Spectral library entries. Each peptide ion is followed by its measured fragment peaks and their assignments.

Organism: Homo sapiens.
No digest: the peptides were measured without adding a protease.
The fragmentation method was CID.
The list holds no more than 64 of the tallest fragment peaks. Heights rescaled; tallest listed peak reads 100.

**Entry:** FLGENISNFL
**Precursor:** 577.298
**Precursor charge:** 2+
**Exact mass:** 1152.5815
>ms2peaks
> 178.25 2
> 202.08 1 <internal-SN>
> 233.16 2 <a2>
> 234.12 1 <internal-NF-CO>
> 261.16 2 <b2>
> 262.12 2 <internal-NF>
> 279.17 15 <y2>
> 349.15 10 <internal-SNF>
> 355.07 2
> 392.29 1
> 393.21 6 <y3>
> 410.30 2
> 417.21 1
> 429.21 2 <b4-H2O>
> 445.21 3
> 447.22 7 <b4>
> 454.76 2
> 462.23 6 <y4-H2O>
> 463.22 12 <y4-NH3>
> 480.24 73 <y4>
> 485.12 1
> 489.24 1
> 490.29 1
> 497.75 7
> 503.24 1
> 511.75 27
> 544.24 2 <b5-NH3>
> 545.78 1
> 554.29 1
> 554.79 1
> 559.09 1
> 559.36 1
> 559.78 4
> 561.27 3 <b5>
> 593.33 6 <y5>
> 656.34 3 <b6-H2O>
> 657.32 12 <b6-NH3>
> 663.41 1
> 674.35 100 <b6>
> 690.34 2 <y6-NH3>
> 707.37 7 <y6>
> 743.37 1 <b7-H2O>
> 744.36 3 <b7-NH3>
> 761.38 10 <b7>
> 857.41 1 <b8-H2O>
> 858.40 5 <b8-NH3>
> 875.42 26 <b8>
> 1004.49 1 <b9-H2O>
> 1005.47 7 <b9-NH3>
> 1022.49 41 <b9>
> 1024.48 1
END
Confidence in the match: confident

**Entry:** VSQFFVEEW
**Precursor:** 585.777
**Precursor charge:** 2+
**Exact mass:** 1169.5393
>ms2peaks
> 178.24 9
> 178.25 22
> 190.17 2
> 192.67 2
> 205.10 4 <y1>
> 224.96 2
> 232.44 3
> 233.78 2
> 238.23 3
> 254.10 2
> 296.48 3
> 314.49 3
> 374.20 3
> 383.07 14
> 416.37 3
> 418.29 15
> 445.17 14 <y3-H2O>
> 462.24 3 <b4>
> 463.18 68 <y3>
> 490.24 3
> 505.47 3
> 532.42 6
> 547.51 9
> 552.53 3
> 562.25 18 <y4>
> 563.78 3
> 564.29 14
> 567.33 21
> 568.10 4
> 575.75 4
> 587.95 4
> 588.00 5
> 592.89 5
> 609.30 21 <b5>
> 612.80 4
> 613.18 3
> 619.94 3
> 631.36 4
> 640.47 11
> 642.63 4
> 647.38 5
> 652.23 3
> 663.65 4
> 708.37 100 <b6>
> 747.34 3
> 773.85 4
> 796.38 3
> 796.46 8
> 799.55 3
> 837.41 4 <b7>
> 868.68 3
> 1038.54 3
> 1040.47 9
> 1041.48 12
END
Confidence in the match: confident

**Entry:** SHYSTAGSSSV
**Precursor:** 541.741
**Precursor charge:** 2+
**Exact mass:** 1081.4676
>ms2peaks
> 151.13 37
> 178.25 28
> 205.12 9 <y2>
> 223.11 21
> 251.10 11
> 292.15 5 <y3>
> 350.17 8
> 379.03 9
> 417.20 12
> 430.68 7 <b9-H2O++>
> 436.20 11 <y5>
> 456.18 11
> 456.68 7
> 456.71 5
> 460.33 4
> 465.19 34
> 467.71 6
> 474.20 48 <b10-H2O++>
> 483.20 23 <b10++>
> 505.72 5
> 506.06 5
> 507.24 16 <y6>
> 509.78 6
> 512.05 5
> 514.72 19
> 518.42 10
> 519.00 5
> 523.73 100
> 523.85 6
> 524.13 10
> 525.70 5
> 526.25 5
> 526.99 4
> 532.28 5
> 559.25 5
> 559.76 6
> 576.24 7 <b5>
> 584.35 4
> 597.16 4
> 597.99 5
> 604.49 6
> 604.66 4
> 607.38 5
> 607.49 5
> 610.49 5
> 614.83 7
> 620.34 5
> 647.28 14 <b6>
> 704.30 9 <b7>
> 721.71 5
> 734.33 43
> 767.05 5
> 781.36 6
> 791.33 29 <b8>
> 833.40 48
> 860.35 12 <b9-H2O>
> 865.31 6
> 878.36 26 <b9>
> 891.73 6
> 896.06 4
> 928.16 5
> 947.39 6 <b10-H2O>
> 965.40 11 <b10>
> 988.00 5
END
Confidence in the match: confident

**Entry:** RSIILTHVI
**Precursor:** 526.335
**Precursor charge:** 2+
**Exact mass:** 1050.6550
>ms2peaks
> 139.34 2
> 151.09 36
> 170.88 3
> 178.24 18
> 178.25 24
> 182.94 3
> 198.81 3
> 199.83 2
> 201.10 2
> 231.17 3 <y2>
> 239.10 4
> 273.67 3
> 305.13 3
> 368.23 3 <y3>
> 375.24 4
> 381.85 3
> 389.24 12
> 397.25 23
> 402.25 27 <b7-H2O++>
> 411.25 100 <b7++>
> 446.79 20
> 457.37 3
> 460.79 97 <b8++>
> 468.85 3
> 469.79 5
> 470.31 4 <b4>
> 483.53 5
> 483.87 3
> 494.31 5
> 499.27 4
> 503.33 4
> 507.75 6
> 508.28 3
> 544.80 4
> 583.39 6 <b5>
> 612.97 11
> 613.31 4
> 666.43 3 <b6-H2O>
> 683.40 4
> 684.44 19 <b6>
> 699.34 3
> 708.26 3
> 814.45 10
> 821.50 27 <b7>
> 840.39 16
> 951.79 3
END
Confidence in the match: confident

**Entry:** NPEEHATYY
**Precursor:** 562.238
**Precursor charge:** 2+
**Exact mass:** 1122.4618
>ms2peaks
> 151.13 12
> 151.14 27
> 165.05 8
> 178.25 28
> 182.08 21 <y1>
> 299.14 7
> 345.14 68 <y2>
> 386.64 5
> 390.17 5 <b7++>
> 440.19 6
> 448.70 11
> 449.69 6
> 453.69 9
> 454.18 18
> 457.70 7
> 462.70 47 <b8-H2O++>
> 463.69 11
> 471.70 52 <b8++>
> 496.21 10 <y8-H2O++>
> 504.32 5
> 505.22 54 <y8++>
> 509.88 5
> 513.32 13
> 516.04 21
> 530.75 45
> 535.71 6
> 538.29 5
> 539.23 9
> 539.73 12
> 541.33 5
> 542.29 6
> 543.65 14
> 543.74 17
> 544.23 18
> 544.72 33
> 545.21 22
> 553.20 6
> 567.72 5
> 571.24 6
> 571.74 10
> 579.68 10
> 598.71 8
> 602.42 6
> 638.96 8
> 639.35 6
> 643.94 7
> 644.76 5
> 652.31 10
> 654.29 6 <y5>
> 678.29 15 <b6>
> 679.04 6
> 761.32 14 <b7-H2O>
> 762.31 14 <b7-NH3>
> 779.33 100 <b7>
> 783.33 11 <y6>
> 907.36 8
> 912.36 9 <y7>
> 920.40 17
> 924.38 23 <b8-H2O>
> 925.37 18 <b8-NH3>
> 926.37 7
> 942.39 95 <b8>
> 960.74 5
> 1019.43 6
END
Confidence in the match: confident